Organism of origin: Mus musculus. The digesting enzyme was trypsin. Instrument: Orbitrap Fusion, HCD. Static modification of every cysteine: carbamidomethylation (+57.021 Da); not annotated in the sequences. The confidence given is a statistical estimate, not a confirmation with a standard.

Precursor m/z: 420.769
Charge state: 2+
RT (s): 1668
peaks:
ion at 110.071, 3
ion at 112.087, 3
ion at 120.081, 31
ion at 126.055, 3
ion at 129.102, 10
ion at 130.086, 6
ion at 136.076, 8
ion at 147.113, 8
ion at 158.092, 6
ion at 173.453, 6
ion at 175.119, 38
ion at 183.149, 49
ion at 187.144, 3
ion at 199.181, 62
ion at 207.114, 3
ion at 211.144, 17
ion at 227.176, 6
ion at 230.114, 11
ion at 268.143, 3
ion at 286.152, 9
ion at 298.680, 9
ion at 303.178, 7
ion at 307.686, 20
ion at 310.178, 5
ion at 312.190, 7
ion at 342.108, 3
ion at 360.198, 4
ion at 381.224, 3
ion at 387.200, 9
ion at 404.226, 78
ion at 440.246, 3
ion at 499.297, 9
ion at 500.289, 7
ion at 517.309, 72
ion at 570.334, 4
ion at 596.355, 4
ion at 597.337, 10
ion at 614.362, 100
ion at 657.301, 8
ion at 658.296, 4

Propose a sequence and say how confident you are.
LLPLTQR, probability 0.99

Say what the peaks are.
y1 at 175.119; y2 at 303.178; y3 at 404.226; y4 at 517.309; y5 at 614.362; y5 2+ at 307.686; b2 at 227.176; y1-NH3 at 158.092; y2-NH3 at 286.152; y3-NH3 at 387.200; y4-H2O at 499.297; y4-NH3 at 500.289; y5-H2O at 596.355; y5-NH3 at 597.337; y5-H2O 2+ at 298.680; a2 at 199.181; int LP-CO at 183.149; int LP at 211.144; int TQ at 230.114; int PLT at 312.190; imm. R-NH3 at 112.087

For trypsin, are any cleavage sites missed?
No site was missed.

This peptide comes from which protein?
Mitochondrial uncoupling protein 4 (Slc25a27, Q9D6D0), residues 9 to 15 (other genes whose proteins hold it: 1).

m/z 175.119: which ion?
m/z 175.119, ion y1, the last residue (R), charge 1+.